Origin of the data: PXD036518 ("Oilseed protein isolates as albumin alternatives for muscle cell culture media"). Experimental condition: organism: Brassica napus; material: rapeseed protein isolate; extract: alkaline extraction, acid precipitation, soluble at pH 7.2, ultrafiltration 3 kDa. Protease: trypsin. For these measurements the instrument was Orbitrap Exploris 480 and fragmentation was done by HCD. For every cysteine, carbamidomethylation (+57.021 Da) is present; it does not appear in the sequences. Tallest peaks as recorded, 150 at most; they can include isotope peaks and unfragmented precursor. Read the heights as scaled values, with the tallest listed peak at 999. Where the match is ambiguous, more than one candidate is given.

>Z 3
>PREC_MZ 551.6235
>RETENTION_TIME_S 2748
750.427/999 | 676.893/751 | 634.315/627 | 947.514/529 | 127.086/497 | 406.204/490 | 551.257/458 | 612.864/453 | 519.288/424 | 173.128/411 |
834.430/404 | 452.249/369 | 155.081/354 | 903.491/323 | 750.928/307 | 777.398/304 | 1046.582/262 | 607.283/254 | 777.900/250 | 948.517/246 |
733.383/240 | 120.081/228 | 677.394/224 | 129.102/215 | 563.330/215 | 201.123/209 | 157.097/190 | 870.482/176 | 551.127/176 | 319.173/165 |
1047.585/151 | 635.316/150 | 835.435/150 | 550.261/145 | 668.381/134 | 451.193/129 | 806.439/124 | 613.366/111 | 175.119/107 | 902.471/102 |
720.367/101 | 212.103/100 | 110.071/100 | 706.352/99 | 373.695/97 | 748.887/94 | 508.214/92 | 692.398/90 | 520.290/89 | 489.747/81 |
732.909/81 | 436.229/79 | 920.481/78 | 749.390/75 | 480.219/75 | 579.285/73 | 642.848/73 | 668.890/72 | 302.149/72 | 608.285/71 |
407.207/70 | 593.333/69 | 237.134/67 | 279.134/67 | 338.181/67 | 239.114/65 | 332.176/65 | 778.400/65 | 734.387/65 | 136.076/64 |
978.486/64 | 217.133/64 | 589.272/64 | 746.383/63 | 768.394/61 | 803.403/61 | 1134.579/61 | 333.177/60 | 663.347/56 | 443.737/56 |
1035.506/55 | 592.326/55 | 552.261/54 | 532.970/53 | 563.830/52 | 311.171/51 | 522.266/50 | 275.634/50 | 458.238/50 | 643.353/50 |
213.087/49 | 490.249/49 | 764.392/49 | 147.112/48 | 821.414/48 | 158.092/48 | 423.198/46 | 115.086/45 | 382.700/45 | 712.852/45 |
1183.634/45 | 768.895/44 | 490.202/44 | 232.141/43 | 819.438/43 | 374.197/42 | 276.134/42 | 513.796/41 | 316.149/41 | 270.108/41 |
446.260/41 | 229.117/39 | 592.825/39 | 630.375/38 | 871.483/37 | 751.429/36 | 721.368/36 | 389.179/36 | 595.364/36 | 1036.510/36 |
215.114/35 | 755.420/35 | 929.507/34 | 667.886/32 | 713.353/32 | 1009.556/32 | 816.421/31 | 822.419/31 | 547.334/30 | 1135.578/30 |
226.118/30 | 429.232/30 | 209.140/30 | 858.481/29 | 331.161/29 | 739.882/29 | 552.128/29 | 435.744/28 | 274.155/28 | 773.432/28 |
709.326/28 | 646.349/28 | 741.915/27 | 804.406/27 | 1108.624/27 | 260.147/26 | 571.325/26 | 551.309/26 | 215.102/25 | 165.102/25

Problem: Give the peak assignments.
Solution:
* 110.071 = Imm-H
* 129.102 = a2
* 157.097 = b2
* 158.092 = y1-NH3
* 175.119 = y1
* 215.114 = y2-NH3
* 232.141 = y2
* 260.147 = y5++
* 270.108 = int GPD
* 302.149 = y3-NH3
* 316.149 = int TVD
* 319.173 = y3
* 338.181 = int THV
* 389.179 = y4-NH3
* 406.204 = y4
* 407.207 = y4 M+1
* 429.232 = int LTVD
* 451.193 = int PDTH
* 519.288 = y5
* 520.290 = y5 M+1
* 550.261 = int PDTHV
* 579.285 = a6
* 589.272 = b6-H2O
* 592.326 = y11++
* 592.825 = y11++ M+1
* 607.283 = b6
* 608.285 = b6 M+1
* 634.315 = y6
* 635.316 = y6 M+1
* 642.848 = y12++
* 643.353 = y12++ M+1
* 663.347 = int PDTHVL
* 706.352 = b7
* 733.383 = y7
* 734.387 = y7 M+1
* 739.882 = b15++
* 748.887 = y14++
* 749.390 = y14++ M+1
* 768.394 = y15-H2O++
* 768.895 = y15-H2O++ M+1
* 777.398 = y15++
* 777.900 = y15++ M+1
* 778.400 = y15++ M+2
* 816.421 = y8-H2O
* 819.438 = b8
* 834.430 = y8
* 835.435 = y8 M+1
* 902.471 = b9-H2O
* 920.481 = b9
* 929.507 = y9-H2O
* 947.514 = y9
* 948.517 = y9 M+1
* 1046.582 = y10
* 1047.585 = y10 M+1
* 1134.579 = b11
* 1135.578 = b11 M+1
* 1183.634 = y11

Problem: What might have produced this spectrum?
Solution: VGPDTHVLTVDLSSGR (99%)